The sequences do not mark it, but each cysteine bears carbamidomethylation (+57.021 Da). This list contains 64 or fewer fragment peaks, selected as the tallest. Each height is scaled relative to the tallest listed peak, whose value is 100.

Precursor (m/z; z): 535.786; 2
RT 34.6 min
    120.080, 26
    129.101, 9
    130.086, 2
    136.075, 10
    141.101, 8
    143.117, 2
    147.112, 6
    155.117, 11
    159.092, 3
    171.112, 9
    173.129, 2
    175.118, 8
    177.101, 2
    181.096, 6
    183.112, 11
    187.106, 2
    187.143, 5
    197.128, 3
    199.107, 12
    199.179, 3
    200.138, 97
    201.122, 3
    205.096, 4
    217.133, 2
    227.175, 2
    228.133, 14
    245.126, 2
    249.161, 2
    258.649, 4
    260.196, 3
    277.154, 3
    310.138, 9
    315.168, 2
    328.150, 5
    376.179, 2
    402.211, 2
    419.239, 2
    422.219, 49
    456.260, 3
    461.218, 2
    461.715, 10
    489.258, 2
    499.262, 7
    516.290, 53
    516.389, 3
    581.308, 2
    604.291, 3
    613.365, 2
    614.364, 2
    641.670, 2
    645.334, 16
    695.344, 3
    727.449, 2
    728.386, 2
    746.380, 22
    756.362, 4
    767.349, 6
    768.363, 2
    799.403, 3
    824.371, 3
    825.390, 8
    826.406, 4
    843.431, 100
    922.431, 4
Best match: NIPTEPPFR
Probability correct: 0.99
Other candidates: n/a
Theoretical neutral mass: 1069.5556 Da
Intensity explained: 73%
Bonds covered: 6 of 8
Protein's organism: Caenorhabditis elegans
Observed mass: 1069.557 Da
Stretches of unproven order: N1-I2, P7-F8
Matched peaks: 843.431 [y7]; 200.138 [a2]; 516.290 [y4]; 422.219 [y7++]; 120.080 [immonium F]; 746.380 [y6]; 645.334 [y5]; 228.133 [b2]; 199.107 [PT internal]; 171.112 [PT-CO internal]; 310.138 [PTE-H2O internal]; 175.118 [y1]; 499.262 [y4-NH3]; 181.096 [PT-H2O internal]; 328.150 [PTE internal]; 826.406 [y7-NH3]; 258.649 [y4++]; 402.211 [y3-NH3]; 419.239 [y3]; 217.133 [PF-CO internal]; 245.126 [PF internal]

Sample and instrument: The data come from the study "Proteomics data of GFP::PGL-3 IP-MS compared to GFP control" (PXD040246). Biological source: Caenorhabditis elegans. Recorded for this sample: material: embryos; treatment: heat stress (26 °C); extract: GFP-Trap immunoprecipitation. The digestion used trypsin. How were the spectra acquired? On Orbitrap Exploris 480, using HCD.